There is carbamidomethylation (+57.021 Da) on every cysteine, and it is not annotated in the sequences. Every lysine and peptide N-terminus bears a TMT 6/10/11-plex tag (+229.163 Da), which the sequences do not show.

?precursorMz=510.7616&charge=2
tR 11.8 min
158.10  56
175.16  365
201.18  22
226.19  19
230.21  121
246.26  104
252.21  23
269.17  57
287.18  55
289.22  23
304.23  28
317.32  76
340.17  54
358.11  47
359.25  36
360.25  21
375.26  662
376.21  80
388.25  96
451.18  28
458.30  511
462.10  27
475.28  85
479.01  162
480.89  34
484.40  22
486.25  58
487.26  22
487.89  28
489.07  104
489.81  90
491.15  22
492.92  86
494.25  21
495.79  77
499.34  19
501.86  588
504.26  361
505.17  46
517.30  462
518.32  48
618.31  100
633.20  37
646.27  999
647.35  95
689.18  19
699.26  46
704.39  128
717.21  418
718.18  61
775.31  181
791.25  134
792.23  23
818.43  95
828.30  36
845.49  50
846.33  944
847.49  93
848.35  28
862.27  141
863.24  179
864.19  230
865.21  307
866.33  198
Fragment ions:
- 175.16: y1
- 304.23: y2
- 375.26: y3
- 504.26: y4
- 704.39: y6
- 388.25: b2
- 517.30: b3
- 646.27: b4
- 846.33: b6
- 158.10: y1-17
- 287.18: y2-17
- 358.11: y3-17
- 486.25: y4-18
- 499.34: b3-18
- 289.22: a1
- 618.31: a4
- 818.43: a6
- 501.86: p-18^2
- 376.21: y3 M+1
- 505.17: y4 M+1
- 518.32: b3 M+1
- 647.35: b4 M+1
- 847.49: b6 M+1
Sequence: SAEEAER (prob. 0.99)
Modified residues: only the fixed ones
Elemental formula: C38[13C]4H70N11[15N]O17
Monoisotopic mass: 1019.5086 Da
Error: +0.0 ppm
Taxon: Mus musculus
Stretches of unproven order: none

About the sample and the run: Organism: Mus musculus. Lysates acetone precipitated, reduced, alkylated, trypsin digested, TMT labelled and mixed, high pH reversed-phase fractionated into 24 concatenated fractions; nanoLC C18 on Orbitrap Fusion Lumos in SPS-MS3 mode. The digesting enzyme was trypsin. Which fragmentation method? CID. Expect fragment mass errors of up to 0.5 m/z.